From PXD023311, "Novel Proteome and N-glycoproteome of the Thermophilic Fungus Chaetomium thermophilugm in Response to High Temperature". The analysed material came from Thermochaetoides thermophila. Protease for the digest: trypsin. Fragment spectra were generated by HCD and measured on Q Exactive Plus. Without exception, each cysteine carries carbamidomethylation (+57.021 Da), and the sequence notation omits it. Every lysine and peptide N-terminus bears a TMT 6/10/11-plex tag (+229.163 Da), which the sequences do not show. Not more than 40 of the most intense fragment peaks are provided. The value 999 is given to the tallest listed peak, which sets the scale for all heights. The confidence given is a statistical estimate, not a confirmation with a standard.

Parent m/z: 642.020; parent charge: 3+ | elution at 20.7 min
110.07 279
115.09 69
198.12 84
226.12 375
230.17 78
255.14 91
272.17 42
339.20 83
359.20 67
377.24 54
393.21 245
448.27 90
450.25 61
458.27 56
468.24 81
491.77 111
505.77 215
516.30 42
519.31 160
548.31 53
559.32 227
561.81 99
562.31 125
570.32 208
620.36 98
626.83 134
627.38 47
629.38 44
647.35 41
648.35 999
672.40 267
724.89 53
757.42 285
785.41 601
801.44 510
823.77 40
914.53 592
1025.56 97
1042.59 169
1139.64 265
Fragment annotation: [(110.07, "imm. H"), (198.12, "int. PQ-28"), (226.12, "int. PQ"), (230.17, "intact tag"), (255.14, "y2-17"), (272.17, "y2"), (339.20, "int. PQI"), (359.20, "y3"), (377.24, "b1"), (393.21, "b5(2+)"), (448.27, "b2"), (458.27, "y4"), (468.24, "int. PQIE"), (505.77, "b7(2+)"), (519.31, "b3"), (559.32, "y5"), (561.81, "y10-17(2+)"), (562.31, "b8(2+)"), (570.32, "y10(2+)"), (620.36, "a4"), (626.83, "b9(2+)"), (648.35, "b4"), (672.40, "y6"), (724.89, "b11-18(2+)"), (757.42, "a5"), (785.41, "b5"), (801.44, "y7"), (914.53, "y8"), (1025.56, "y9-17"), (1042.59, "y9"), (1139.64, "y10")]
Interpretation: FAAEHPQIEITVSPR (confident, 99%)
PTMs: only the fixed ones | Chemical formula: C84[13C]4H139N22[15N]O25 | Share of listed intensity explained: 93% | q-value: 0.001 | Protein: Large ribosomal subunit protein mL43 (CTHT_0025660, G0S614) | Precursor neutral mass: 1923.038 Da